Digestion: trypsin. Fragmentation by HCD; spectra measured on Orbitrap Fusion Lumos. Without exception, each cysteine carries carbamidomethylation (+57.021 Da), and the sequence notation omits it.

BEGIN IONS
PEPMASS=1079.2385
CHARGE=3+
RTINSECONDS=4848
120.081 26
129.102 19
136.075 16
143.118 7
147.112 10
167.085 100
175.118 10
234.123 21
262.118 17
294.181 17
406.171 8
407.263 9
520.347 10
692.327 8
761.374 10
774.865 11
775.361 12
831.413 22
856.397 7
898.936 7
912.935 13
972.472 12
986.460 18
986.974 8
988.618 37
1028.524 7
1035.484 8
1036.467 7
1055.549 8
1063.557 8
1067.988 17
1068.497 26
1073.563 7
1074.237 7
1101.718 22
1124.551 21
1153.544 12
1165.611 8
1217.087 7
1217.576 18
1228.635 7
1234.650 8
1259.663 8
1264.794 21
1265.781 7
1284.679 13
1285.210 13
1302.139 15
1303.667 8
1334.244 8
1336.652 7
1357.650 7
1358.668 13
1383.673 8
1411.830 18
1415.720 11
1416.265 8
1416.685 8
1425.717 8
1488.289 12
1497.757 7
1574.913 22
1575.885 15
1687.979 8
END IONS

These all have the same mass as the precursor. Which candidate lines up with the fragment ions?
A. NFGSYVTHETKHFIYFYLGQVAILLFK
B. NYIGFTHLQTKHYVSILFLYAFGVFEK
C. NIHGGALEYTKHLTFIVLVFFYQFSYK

Best fit: A
In terms of matched b and y ions, the counts are 22 for A, 3 for B and 1 for C.

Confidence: 0.99
What each peak is:
120.081	Imm-F
129.102	y1-H2O
136.075	Imm-Y
147.112	y1
234.123	a2
262.118	b2
294.181	y2
406.171	b4
407.263	y3
520.347	y4
692.327	b12-H2O++
774.865	b13++
775.361	b13++ isotope
831.413	b14++
912.935	b15++
986.460	b16++
988.618	y9
1067.988	b17++
1068.497	b17++ isotope
1073.563	p-NH3+++
1101.718	y10
1124.551	b18++
1217.087	b20++
1284.679	y21++
1302.139	b22++
1334.244	y22++
1358.668	b23++
1411.830	y12
1574.913	y13
1687.979	y14